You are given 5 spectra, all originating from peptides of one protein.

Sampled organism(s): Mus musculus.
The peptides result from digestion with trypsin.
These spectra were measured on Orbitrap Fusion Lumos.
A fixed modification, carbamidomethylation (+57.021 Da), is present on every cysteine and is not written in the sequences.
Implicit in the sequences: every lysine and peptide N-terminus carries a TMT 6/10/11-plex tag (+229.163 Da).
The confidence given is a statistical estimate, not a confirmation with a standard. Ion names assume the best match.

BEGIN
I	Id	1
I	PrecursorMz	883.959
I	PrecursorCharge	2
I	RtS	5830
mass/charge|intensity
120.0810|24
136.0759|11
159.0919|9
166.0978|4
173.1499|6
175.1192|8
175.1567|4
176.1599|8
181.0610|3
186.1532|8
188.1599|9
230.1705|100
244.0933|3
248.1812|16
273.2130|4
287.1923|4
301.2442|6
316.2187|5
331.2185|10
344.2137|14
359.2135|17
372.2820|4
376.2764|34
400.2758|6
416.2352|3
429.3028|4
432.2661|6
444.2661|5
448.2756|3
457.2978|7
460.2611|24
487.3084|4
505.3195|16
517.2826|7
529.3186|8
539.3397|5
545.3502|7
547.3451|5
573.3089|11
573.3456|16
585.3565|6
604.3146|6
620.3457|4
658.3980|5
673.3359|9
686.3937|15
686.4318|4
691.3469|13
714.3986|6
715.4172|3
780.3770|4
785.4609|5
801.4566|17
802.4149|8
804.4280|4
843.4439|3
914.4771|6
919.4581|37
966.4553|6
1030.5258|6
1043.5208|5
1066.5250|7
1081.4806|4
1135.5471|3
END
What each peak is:
ion	m/z
y1 +K	376.2764
y2 +E	505.3195
y3 +D	620.3457
y4 +C	780.3770
y5 +W	966.4553
y6 +D	1081.4806
b1 +E	359.2135
b2 +T	460.2611
b3 +L	573.3456
b4 +I	686.4318
b5 +D	801.4566
y2-H2O	487.3084
a1	331.2185
a2	432.2661
a3	545.3502
imm(W)	159.0919
whole tag	230.1705
Match: ETLIDWCDEK
ID confidence: confident

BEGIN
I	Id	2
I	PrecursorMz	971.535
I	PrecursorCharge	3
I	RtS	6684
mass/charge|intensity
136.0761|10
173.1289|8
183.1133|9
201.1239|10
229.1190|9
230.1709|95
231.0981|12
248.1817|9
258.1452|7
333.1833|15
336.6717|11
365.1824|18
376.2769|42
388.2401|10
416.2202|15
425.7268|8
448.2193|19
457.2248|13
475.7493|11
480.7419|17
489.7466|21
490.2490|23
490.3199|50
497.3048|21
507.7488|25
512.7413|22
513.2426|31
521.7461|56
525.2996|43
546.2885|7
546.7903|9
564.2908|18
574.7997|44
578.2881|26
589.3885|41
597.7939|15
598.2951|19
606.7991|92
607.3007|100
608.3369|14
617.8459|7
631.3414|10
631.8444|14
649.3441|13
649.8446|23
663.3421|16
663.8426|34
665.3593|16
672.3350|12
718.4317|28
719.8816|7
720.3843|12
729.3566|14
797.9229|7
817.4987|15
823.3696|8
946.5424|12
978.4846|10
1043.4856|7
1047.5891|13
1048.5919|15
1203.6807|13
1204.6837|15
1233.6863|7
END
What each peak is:
ion	m/z
y1 +K	376.2769
y2 +N	490.3199
y3 +V	589.3885
y4 +E	718.4317
y5 +V	817.4987
y6 +E	946.5424
y7 +T	1047.5891
y9 +GV	1203.6807
b2 +GT	388.2401
b3 +H	525.2996
b4 +M[Oxidation]	672.3350
b4++	336.6717
b5 +G	729.3566
b5++	365.1824
b7++ +PS	457.2248
b8++ +E	521.7461
b9++ +I	578.2881
b10++ +G	606.7991
b11++ +L	663.3421
b12++ +L	719.8816
b4-CH4SO	608.3369
b5-CH4SO	665.3593
b7-H2O++	448.2193
b8-CH4SO	978.4846
b8-H2O++	512.7413
b10-H2O++	597.7939
a3	497.3048
internal TV-CO	173.1289
internal TV-H2O	183.1133
internal TV	201.1239
internal EV	229.1190
internal TE	231.0981
internal TVG	258.1452
whole tag	230.1709
b10-H2O++ iso1	598.2951
b10++ iso1	607.3007
b12++ iso1	720.3843
y7 iso1	1048.5919
y9 iso1	1204.6837
Match: GTHM[Oxidation]GPSEIGLLATVGVTEVEVNK
ID confidence: confident

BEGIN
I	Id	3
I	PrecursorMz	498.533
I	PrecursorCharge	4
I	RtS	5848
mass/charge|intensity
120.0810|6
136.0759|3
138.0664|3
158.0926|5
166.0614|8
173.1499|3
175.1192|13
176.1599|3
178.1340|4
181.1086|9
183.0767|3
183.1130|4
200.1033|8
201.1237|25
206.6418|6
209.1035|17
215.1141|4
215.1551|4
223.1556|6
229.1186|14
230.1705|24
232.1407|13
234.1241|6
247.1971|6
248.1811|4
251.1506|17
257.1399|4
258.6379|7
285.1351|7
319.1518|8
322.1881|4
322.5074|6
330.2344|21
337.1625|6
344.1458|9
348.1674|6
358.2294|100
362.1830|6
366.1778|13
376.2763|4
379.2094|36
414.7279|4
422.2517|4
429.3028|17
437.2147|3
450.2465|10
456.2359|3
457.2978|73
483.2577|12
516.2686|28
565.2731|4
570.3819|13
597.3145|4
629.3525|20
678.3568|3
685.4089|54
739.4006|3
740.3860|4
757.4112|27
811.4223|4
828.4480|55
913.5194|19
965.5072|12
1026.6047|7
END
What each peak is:
ion	m/z
y1 +R	175.1192
y2 +G	232.1407
y3 +F	379.2094
y4 +H	516.2686
y4++	258.6379
y5 +I	629.3525
y6 +Q	757.4112
y7 +A	828.4480
y7++	414.7279
y8 +H	965.5072
y8++	483.2577
y8+++	322.5074
y10++ +DL	597.3145
b1 +Q	358.2294
b2 +V	457.2978
b3 +L	570.3819
b4 +D	685.4089
b6 +ID	913.5194
b7 +L	1026.6047
y1-NH3	158.0926
y2-NH3	215.1141
y3-NH3	362.1830
y6-NH3	740.3860
y7-NH3	811.4223
a1	330.2344
a2	429.3028
internal HA-CO	181.1086
internal AQ	200.1033
internal LD-CO	201.1237
internal HA	209.1035
internal LH-CO	223.1556
internal LD	229.1186
internal LH	251.1506
internal HF-CO	257.1399
internal HF	285.1351
internal LHA	322.1881
internal HAQ	337.1625
internal DID	344.1458
internal DLH	366.1778
internal DLHA	437.2147
internal LHAQ	450.2465
imm(F)	120.0810
whole tag	230.1705
Match: QVLDIDLHAQIHFGR
ID confidence: confident

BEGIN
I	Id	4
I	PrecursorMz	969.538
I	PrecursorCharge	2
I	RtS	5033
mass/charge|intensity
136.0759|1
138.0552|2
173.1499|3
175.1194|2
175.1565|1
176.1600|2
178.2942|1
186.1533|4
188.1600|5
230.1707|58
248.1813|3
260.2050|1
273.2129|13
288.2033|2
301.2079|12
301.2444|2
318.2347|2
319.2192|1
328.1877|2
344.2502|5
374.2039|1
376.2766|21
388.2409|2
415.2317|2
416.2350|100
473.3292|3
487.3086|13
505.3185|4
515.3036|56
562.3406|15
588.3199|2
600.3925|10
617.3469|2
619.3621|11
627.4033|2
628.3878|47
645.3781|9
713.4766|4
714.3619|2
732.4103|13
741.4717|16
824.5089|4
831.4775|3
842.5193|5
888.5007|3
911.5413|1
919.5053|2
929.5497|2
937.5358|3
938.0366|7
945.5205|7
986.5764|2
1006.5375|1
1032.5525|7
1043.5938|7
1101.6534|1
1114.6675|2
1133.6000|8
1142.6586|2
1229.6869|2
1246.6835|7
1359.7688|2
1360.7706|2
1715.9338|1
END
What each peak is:
ion	m/z
y1 +K	376.2766
y2 +E	505.3185
y3 +G	562.3406
b1 +A	301.2079
b2 +D	416.2350
b3 +V	515.3036
b4 +I	628.3878
b5 +I	741.4717
b6 +T	842.5193
b7 +S	929.5497
b8 +G	986.5764
b9 +G	1043.5938
b10 +V	1142.6586
b11 +S	1229.6869
y4-CH4SO	645.3781
y5-CH4SO	732.4103
y6-CH4SO	831.4775
y7-CH4SO	888.5007
y8-CH4SO	945.5205
y9-CH4SO	1032.5525
y10-CH4SO	1133.6000
y11-CH4SO	1246.6835
y12-CH4SO	1359.7688
b6-H2O	824.5089
b7-H2O	911.5413
a1	273.2129
a2	388.2409
a3	487.3086
a4	600.3925
a5	713.4766
a10	1114.6675
precursor-CH4SO++	937.5358
internal DVI	328.1877
whole tag	230.1707
y12-CH4SO iso1	1360.7706
Match: ADVIITSGGVSM[Oxidation]GEK
ID confidence: confident

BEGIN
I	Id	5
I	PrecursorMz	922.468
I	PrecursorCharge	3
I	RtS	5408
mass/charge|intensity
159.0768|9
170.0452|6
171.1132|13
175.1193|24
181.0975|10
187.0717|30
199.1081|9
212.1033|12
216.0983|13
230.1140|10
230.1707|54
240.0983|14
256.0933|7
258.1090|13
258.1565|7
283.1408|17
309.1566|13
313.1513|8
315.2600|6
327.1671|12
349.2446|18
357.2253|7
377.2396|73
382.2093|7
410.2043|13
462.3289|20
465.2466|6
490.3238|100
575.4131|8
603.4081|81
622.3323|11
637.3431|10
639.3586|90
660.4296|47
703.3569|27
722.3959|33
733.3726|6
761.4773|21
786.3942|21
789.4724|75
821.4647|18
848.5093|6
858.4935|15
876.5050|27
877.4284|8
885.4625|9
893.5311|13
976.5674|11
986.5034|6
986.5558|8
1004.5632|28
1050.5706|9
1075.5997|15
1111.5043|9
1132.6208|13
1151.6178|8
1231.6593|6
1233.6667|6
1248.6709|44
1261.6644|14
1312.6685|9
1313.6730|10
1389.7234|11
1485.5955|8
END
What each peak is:
ion	m/z
y1 +R	175.1193
y6	703.3569
b1 +F	377.2396
b2 +I	490.3238
b3 +I	603.4081
b4 +G	660.4296
b5 +E	789.4724
b6 +S	876.5050
b7 +Q	1004.5632
b8 +A	1075.5997
b9 +G	1132.6208
b10 +E	1261.6644
b11 +Q	1389.7234
y2-CH4SO	258.1565
y3-CH4SO	357.2253
y6-CH4SO	639.3586
y7-CH4SO	786.3942
y8-CH4SO	885.4625
y12-CH4SO	1312.6685
b6-H2O	858.4935
b7-H2O	986.5558
a1	349.2446
a2	462.3289
a3	575.4131
a5	761.4773
a6	848.5093
a7	976.5674
a10	1233.6667
internal GE-CO	159.0768
internal IG	171.1132
internal PT-H2O	181.0975
internal GE	187.0717
internal PT	199.1081
internal TQ-H2O	212.1033
internal SQ	216.0983
internal TQ	230.1140
internal EQ-H2O	240.0983
internal EQ	258.1090
internal PGQ	283.1408
internal QPT-H2O	309.1566
internal QPT	327.1671
internal PGQV	382.2093
whole tag	230.1707
y12-CH4SO iso1	1313.6730
Match: FIIGESQAGEQPTQTVM[Oxidation]PGQVM[Oxidation]R
ID confidence: confident

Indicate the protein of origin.
Gephyrin (Gphn, Q8BUV3).

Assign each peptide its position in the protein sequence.
ETLIDWCDEK (68-77), FIIGESQAGEQPTQTVMPGQVMR (421-443), GTHMGPSEIGLLATVGVTEVEVNK (507-530), ADVIITSGGVSMGEK (598-612), QVLDIDLHAQIHFGR (617-631).

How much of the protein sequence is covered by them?
The covered part amounts to 87 of 769 residues (11%).